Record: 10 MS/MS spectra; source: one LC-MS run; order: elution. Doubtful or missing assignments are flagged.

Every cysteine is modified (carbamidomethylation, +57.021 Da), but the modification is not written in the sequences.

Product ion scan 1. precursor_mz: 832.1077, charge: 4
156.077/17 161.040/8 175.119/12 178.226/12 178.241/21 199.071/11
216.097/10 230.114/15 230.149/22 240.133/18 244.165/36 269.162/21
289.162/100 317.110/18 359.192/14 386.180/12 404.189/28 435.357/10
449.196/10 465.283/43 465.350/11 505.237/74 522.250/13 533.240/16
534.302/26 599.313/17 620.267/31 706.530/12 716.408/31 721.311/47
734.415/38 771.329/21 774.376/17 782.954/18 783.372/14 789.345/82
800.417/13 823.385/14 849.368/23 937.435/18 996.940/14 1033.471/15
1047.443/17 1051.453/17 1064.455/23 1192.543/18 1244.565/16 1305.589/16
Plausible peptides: {"TKEYVSNDATQS(+79.97)DDEEKLQSQQTDTDGGR": 0.50, "TKEYVSNDAT(+79.97)QSDDEEKLQSQQTDTDGGR": 0.35, "TKEYVS(+79.97)NDATQSDDEEKLQSQQTDTDGGR": 0.15}
The fragments leave the site open.
From protein: WD repeat-containing protein 44 (Wdr44, Q6NVE8)
Interpreted peaks for the leading candidate:
- 175.119: y(1)
- 216.097: QS internal
- 230.114: TQ internal
- 230.149: b(2)
- 289.162: y(3)
- 317.110: SND internal
- 359.192: b(3)
- 386.180: y(4)-H2O
- 404.189: y(4)
- 505.237: y(5)
- 522.250: b(4)
- 620.267: y(6)
- 721.311: y(7)
- 849.368: y(8)
- 937.435: b(8)
- 1047.443: y(10)-NH3
- 1064.455: y(10)
- 1192.543: y(11)
- 1305.589: y(12)

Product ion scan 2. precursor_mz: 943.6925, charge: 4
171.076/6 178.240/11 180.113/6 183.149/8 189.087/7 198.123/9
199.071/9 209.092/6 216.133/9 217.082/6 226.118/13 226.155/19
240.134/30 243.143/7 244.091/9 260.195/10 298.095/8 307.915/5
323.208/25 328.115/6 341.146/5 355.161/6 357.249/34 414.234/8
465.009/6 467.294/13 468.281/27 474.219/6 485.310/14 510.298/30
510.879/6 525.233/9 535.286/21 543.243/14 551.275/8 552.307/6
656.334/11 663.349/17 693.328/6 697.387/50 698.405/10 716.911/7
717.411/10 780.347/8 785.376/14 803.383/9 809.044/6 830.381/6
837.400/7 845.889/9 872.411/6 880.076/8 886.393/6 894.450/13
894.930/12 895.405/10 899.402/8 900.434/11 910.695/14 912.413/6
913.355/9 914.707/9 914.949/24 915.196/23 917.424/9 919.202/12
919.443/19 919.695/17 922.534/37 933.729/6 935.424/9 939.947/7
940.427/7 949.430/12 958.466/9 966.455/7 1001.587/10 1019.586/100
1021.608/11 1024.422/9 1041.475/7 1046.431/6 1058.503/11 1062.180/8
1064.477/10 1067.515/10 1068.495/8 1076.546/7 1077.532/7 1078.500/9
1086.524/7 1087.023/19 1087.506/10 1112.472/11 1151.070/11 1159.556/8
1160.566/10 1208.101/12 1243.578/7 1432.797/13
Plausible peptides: {"ESEKSLENETLNKEEDCHS(+79.97)PTSKPPKPDQPLK": 0.80, "ESEKSLENET(+79.97)LNKEEDCHSPTSKPPKPDQPLK": 0.05}
The fragments leave the site open.
From protein: Eukaryotic translation initiation factor 4B (Eif4b, Q8BGD9)
Interpreted peaks for the leading candidate:
- 189.087: a(2)
- 199.071: b(2)-H2O
- 217.082: b(2)
- 260.195: y(2)
- 323.208: KPP internal
- 328.115: b(3)-H2O
- 341.146: PDQ internal
- 357.249: y(3)
- 414.234: PTSK internal
- 467.294: y(4)-H2O
- 468.281: y(4)-NH3
- 474.219: b(4)
- 485.310: y(4)
- 510.298: y(9)^2
- 535.286: PPKPD internal
- 543.243: b(5)-H2O
- 663.349: PPKPDQ internal
- 697.387: y(6)
- 716.911: y(13)^2
- 717.411: y(13)^2 isotope
- 803.383: b(7)
- 899.402: b(8)-H2O
- 917.424: b(8)
- 919.202: p-H3PO4^4
- 922.534: y(8)
- 939.947: y(16)-H2O^2
- 1019.586: y(9)
- 1086.524: y(19)-H3PO4^2
- 1243.578: b(11)-NH3

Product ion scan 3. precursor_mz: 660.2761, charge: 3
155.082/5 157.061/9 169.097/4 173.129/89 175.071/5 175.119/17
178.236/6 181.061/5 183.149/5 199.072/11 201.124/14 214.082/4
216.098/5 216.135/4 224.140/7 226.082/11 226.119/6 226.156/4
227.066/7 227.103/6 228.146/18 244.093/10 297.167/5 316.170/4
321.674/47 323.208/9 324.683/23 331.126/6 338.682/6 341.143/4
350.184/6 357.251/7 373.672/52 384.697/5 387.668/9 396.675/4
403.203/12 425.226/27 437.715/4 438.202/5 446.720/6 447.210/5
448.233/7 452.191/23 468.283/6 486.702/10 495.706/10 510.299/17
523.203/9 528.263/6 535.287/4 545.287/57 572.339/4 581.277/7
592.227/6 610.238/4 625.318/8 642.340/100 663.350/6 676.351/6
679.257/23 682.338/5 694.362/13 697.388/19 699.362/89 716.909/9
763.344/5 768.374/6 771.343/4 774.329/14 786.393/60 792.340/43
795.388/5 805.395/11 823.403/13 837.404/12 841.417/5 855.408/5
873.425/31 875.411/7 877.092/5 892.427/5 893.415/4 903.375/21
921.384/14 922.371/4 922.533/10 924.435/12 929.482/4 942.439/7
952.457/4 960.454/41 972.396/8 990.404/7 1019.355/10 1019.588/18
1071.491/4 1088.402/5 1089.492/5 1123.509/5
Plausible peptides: {"RAS(+79.97)QSS(+79.97)LESSSGPPCIR": 0.75, "RAS(+79.97)QS(+79.97)SLESSSGPPCIR": 0.25}
The fragments leave the site open.
From protein: Regulating synaptic membrane exocytosis protein 1 (Rims1, Q99NE5)
Interpreted peaks for the leading candidate:
- 155.082: GP internal
- 157.061: SS-H2O internal
- 175.071: SS internal
- 175.119: y(1)
- 216.098: QS internal
- 228.146: b(2)
- 297.167: b(3)-H3PO4
- 321.674: y(5)^2
- 350.184: y(6)^2
- 384.697: y(7)-H2O^2
- 396.675: b(7)-H3PO4^2
- 425.226: b(4)-H3PO4
- 448.233: y(3)
- 523.203: b(4)
- 528.263: y(4)-NH3
- 545.287: y(4)
- 592.227: b(5)-H2O
- 610.238: b(5)
- 625.318: y(5)-NH3
- 642.340: y(5)
- 679.257: b(6)-H3PO4
- 682.338: y(6)-NH3
- 699.362: y(6)
- 786.393: y(7)
- 792.340: b(7)-H3PO4
- 855.408: y(8)-H2O
- 873.425: y(8)
- 921.384: b(8)-H3PO4
- 942.439: y(9)-H2O
- 960.454: y(9)
- 1019.355: b(8)
- 1071.491: y(10)-H2O
- 1089.492: y(10)

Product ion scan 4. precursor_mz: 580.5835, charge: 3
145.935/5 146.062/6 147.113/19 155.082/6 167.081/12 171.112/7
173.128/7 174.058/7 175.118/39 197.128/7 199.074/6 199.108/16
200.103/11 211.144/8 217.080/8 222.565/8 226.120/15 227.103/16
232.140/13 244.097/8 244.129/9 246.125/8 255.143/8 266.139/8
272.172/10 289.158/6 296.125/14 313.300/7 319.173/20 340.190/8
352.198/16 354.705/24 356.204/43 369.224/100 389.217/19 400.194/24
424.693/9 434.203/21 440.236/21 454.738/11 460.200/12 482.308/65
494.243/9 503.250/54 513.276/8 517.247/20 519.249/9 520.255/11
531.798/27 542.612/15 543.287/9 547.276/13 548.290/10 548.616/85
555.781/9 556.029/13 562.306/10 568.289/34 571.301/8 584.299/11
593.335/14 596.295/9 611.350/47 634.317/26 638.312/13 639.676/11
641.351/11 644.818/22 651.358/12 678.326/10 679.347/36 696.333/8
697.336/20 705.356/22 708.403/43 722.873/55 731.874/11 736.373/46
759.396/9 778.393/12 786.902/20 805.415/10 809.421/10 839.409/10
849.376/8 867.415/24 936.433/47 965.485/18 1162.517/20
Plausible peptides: {"SRTASLT(+79.97)S(+79.97)AASIDGSR": 0.70}
Interpreted peaks:
- 175.118: y(1)
- 200.103: b(4)-NH3^2
- 319.173: y(3)
- 434.203: y(4)
- 503.250: b(5)
- 547.276: y(5)
- 634.317: y(6)
- 705.356: y(7)

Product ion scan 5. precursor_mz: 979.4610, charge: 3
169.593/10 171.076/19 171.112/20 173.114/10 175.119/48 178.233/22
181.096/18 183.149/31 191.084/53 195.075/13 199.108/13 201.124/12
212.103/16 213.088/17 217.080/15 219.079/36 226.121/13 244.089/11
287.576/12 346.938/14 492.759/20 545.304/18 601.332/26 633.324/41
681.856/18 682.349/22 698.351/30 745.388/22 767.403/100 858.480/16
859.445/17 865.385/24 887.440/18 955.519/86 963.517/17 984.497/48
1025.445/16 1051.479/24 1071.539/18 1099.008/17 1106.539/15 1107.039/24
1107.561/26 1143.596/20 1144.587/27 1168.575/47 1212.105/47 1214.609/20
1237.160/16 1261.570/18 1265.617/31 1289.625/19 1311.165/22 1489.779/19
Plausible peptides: {"M(+15.99)APTPIPTRS(+79.97)PSDSSTASTPIAEQIER": 0.40, "M(+15.99)APTPIPTRSPS(+79.97)DSSTASTPIAEQIER": 0.10, "M(+15.99)APTPIPTRSPSDS(+79.97)STASTPIAEQIER": 0.10, "M(+15.99)APTPIPTRSPSDSS(+79.97)TASTPIAEQIER": 0.10}
The fragments leave the site open.
Interpreted peaks for the leading candidate:
- 175.119: y(1)
- 191.084: a(2)
- 219.079: b(2)
- 545.304: y(4)
- 745.388: y(6)
- 955.519: y(8)
- 963.517: b(9)-H2O
- 1106.539: y(21)-H3PO4^2
- 1107.039: y(21)-H3PO4^2 isotope
- 1143.596: y(10)

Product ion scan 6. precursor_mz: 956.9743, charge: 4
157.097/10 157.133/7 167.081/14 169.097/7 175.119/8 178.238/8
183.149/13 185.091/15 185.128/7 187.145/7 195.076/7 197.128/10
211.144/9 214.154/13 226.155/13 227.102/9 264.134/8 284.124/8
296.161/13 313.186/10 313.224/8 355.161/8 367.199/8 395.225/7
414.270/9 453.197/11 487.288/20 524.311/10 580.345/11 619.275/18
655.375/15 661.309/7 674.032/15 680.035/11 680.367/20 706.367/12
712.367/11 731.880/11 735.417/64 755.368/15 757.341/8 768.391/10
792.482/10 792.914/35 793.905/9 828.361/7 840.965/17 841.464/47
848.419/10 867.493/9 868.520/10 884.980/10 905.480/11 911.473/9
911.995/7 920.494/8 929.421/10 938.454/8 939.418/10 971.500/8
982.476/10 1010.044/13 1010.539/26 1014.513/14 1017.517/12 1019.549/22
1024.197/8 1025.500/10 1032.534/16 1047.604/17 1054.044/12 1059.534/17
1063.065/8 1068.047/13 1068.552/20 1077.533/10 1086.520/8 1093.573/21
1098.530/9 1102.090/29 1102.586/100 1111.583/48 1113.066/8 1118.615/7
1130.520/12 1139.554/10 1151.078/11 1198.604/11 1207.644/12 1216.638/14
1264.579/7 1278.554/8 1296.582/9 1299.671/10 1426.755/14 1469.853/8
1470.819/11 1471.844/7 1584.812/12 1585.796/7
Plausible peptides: {"IAKTPS(+79.97)PPEEPSPLPSPTAS(+79.97)PNHTLAPASPAPVRPR": 0.70, "IAKTPS(+79.97)PPEEPSPLPSPT(+79.97)ASPNHTLAPASPAPVRPR": 0.10, "IAKTPS(+79.97)PPEEPSPLPS(+79.97)PTASPNHTLAPASPAPVRPR": 0.05}
The fragments leave the site open.
Interpreted peaks for the leading candidate:
- 157.133: a(2)
- 175.119: y(1)
- 185.128: b(2)
- 313.224: b(3)
- 414.270: b(4)
- 453.197: PPEE internal
- 524.311: y(10)^2
- 580.345: b(6)-H3PO4
- 706.367: y(20)^3
- 735.417: y(14)^2
- 792.482: y(7)
- 840.965: y(16)^2
- 1010.044: y(20)-H3PO4^2
- 1010.539: y(20)-H3PO4^2 isotope
- 1017.517: y(29)^3
- 1032.534: b(10)-H3PO4
- 1047.604: y(10)
- 1102.090: y(22)-H3PO4^2
- 1130.520: b(10)
- 1151.078: y(22)^2
- 1198.604: y(23)-H2O^2
- 1207.644: y(23)^2
- 1216.638: b(12)-H3PO4
- 1296.582: b(12)-H2O
- 1299.671: y(25)^2
- 1426.755: b(14)-H3PO4
- 1469.853: y(14)

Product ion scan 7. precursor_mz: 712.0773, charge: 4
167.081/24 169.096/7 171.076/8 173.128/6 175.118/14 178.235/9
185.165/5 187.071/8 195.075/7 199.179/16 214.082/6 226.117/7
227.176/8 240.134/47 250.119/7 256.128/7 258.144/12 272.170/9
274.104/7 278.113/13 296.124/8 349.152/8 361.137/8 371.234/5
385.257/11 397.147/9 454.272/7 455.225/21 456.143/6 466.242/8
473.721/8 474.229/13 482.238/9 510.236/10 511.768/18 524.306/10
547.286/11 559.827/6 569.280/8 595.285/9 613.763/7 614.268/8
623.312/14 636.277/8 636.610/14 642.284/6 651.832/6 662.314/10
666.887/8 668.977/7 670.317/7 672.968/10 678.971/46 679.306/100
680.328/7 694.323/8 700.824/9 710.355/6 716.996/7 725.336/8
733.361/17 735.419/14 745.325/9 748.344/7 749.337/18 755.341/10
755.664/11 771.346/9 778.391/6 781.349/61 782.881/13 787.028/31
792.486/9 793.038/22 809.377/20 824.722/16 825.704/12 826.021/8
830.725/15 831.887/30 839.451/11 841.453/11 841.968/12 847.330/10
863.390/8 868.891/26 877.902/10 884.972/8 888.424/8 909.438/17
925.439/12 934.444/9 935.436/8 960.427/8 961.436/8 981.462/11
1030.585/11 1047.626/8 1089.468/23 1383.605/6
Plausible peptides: {"GSIILDSGHLSTAS(+79.97)SSDDLKGEEGSFR": 0.40, "GSIILDSGHLSTASS(+79.97)SDDLKGEEGSFR": 0.30, "GSIILDSGHLS(+79.97)TASSSDDLKGEEGSFR": 0.10, "GSIILDSGHLSTASSS(+79.97)DDLKGEEGSFR": 0.10}
The fragments leave the site open.
From protein: Unconventional myosin-XVIIIa (Myo18a, Q9JMH9)
Interpreted peaks for the leading candidate:
- 175.118: y(1)
- 240.134: b(3)-H2O
- 258.144: b(3)
- 274.104: EGS internal
- 371.234: b(4)
- 397.147: DSGH internal
- 455.225: y(8)^2
- 466.242: y(4)
- 511.768: y(9)^2
- 569.280: y(10)^2
- 595.285: y(5)
- 670.317: y(12)^2
- 748.344: y(14)-H3PO4^2
- 781.349: y(7)
- 825.704: y(23)^3
- 863.390: y(24)^3
- 877.902: y(17)-H3PO4^2
- 909.438: y(8)
- 934.444: y(18)-H3PO4^2

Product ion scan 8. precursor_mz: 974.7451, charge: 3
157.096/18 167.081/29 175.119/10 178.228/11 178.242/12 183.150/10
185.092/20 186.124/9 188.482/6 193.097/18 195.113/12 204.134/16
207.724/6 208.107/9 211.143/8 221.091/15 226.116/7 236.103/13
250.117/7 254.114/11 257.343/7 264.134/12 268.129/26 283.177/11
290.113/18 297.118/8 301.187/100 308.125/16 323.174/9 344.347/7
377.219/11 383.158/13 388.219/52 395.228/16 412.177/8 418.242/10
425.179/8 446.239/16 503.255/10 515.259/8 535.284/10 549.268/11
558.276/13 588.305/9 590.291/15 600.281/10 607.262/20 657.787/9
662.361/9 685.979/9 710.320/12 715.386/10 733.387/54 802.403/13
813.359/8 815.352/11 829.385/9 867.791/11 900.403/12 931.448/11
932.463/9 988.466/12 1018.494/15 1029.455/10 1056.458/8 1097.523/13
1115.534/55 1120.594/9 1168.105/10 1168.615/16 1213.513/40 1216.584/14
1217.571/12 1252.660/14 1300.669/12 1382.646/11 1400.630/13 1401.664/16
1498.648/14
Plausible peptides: {"GYSYFTGSSPPLS(+79.97)PSTPSES(+79.97)PTFSPGK": 0.40, "GYSYFTGSS(+79.97)PPLSPSTPSES(+79.97)PTFSPGK": 0.35, "GYSYFTGS(+79.97)SPPLSPSTPSES(+79.97)PTFSPGK": 0.10, "GYSYFT(+79.97)GSSPPLSPSTPSES(+79.97)PTFSPGK": 0.10}
The fragments leave the site open.
From protein: Protein bassoon (Bsn, O88737)
Interpreted peaks for the leading candidate:
- 157.096: SP-CO internal
- 167.081: SP-H2O internal
- 183.150: PL-CO internal
- 185.092: SP internal
- 186.124: y(2)-H2O
- 193.097: a(2)
- 195.113: PP internal
- 204.134: y(2)
- 211.143: PL internal
- 221.091: b(2)
- 283.177: y(3)-H2O
- 290.113: b(3)-H2O
- 301.187: y(3)
- 308.125: b(3)
- 388.219: y(4)
- 395.228: SPPL internal
- 535.284: y(5)
- 558.276: y(11)-H3PO4^2
- 607.262: y(11)^2
- 657.787: y(12)^2
- 715.386: y(7)-H2O
- 733.387: y(7)
- 802.403: y(8)-H3PO4
- 931.448: y(9)-H3PO4
- 1018.494: y(10)-H3PO4
- 1115.534: y(11)-H3PO4
- 1213.513: y(11)
- 1216.584: y(12)-H3PO4
- 1498.648: y(14)

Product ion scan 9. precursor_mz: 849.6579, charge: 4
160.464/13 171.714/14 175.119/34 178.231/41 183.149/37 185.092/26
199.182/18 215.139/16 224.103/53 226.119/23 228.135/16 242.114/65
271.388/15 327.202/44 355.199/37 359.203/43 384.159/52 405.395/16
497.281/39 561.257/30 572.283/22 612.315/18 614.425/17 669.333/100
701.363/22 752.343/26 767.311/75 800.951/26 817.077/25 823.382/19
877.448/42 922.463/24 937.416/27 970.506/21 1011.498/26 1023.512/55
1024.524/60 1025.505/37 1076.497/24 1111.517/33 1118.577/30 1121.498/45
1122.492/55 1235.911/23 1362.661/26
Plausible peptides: {"LNNLS(+79.97)PASHLASSSPPPGLPSGLPSGLPSGS(+79.97)PSR": 0.25, "LNNLSPASHLASSS(+79.97)PPPGLPSGLPSGLPSGS(+79.97)PSR": 0.10, "LNNLS(+79.97)PASHLASSSPPPGLPSGLPSGLPS(+79.97)GSPSR": 0.05}
The fragments leave the site open.
Interpreted peaks for the leading candidate:
- 175.119: y(1)
- 224.103: PSG-H2O internal
- 228.135: b(2)
- 242.114: PSG internal
- 355.199: GLPS internal
- 359.203: y(3)
- 384.159: y(7)^2
- 561.257: y(11)^2
- 572.283: y(6)-H3PO4
- 669.333: y(7)-H3PO4
- 767.311: y(7)
- 937.416: y(9)
- 1023.512: y(11)-H3PO4
- 1024.524: y(11)-H3PO4 isotope
- 1121.498: y(11)
- 1122.492: y(11) isotope

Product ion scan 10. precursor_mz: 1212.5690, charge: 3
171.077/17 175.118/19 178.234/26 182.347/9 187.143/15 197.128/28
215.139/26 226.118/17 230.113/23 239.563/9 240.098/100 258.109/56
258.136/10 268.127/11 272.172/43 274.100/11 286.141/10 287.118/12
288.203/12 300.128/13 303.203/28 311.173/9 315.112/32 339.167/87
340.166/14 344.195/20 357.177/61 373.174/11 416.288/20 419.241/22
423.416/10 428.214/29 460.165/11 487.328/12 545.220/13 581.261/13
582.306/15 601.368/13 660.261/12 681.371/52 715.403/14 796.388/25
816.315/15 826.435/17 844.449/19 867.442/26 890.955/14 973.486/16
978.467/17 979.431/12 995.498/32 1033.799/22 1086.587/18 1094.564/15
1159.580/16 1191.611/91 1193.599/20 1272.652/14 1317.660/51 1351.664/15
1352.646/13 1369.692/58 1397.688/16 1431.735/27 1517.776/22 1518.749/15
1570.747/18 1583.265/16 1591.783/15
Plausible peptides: {"(+42.01)-AGSVADSDAVVKLDDGHLNNSLGS(+79.97)PVQADVYFPR": 0.90}
Molecular formula: C154H240N43O57P
Monoisotopic mass: 3634.6941 Da
From protein: Galectin-related protein (Lgalsl, Q8VED9)
Order not shown by the fragments: A1-G2, D6-S24, A28-D29
Interpreted peaks:
- 171.077: b(2)
- 175.118: y(1)
- 197.128: PV internal
- 230.113: a(3)
- 240.098: b(3)-H2O
- 258.109: b(3)
- 272.172: y(2)
- 286.141: VAD internal
- 339.167: b(4)-H2O
- 357.177: b(4)
- 373.174: SVAD internal
- 419.241: y(3)
- 428.214: b(5)
- 582.306: y(4)
- 681.371: y(5)
- 867.442: y(7)
- 978.467: y(8)-NH3
- 995.498: y(8)
- 1094.564: y(9)
- 1191.611: y(10)
- 1317.660: y(12)-H3PO4
- 1517.776: y(14)-H3PO4

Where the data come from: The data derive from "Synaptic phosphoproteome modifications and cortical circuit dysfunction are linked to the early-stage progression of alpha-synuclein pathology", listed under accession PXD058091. Organism: Mus musculus. Experimental condition: strain: C57; material: sensorimotor cortex homogenate; treatment: alpha-synuclein preformed fibrils; time: 3 months post-injection; extract: phosphopeptide enrichment (PolyMAC). The sample was digested using trypsin. MS instrument: Orbitrap Fusion Lumos | fragmentation: HCD.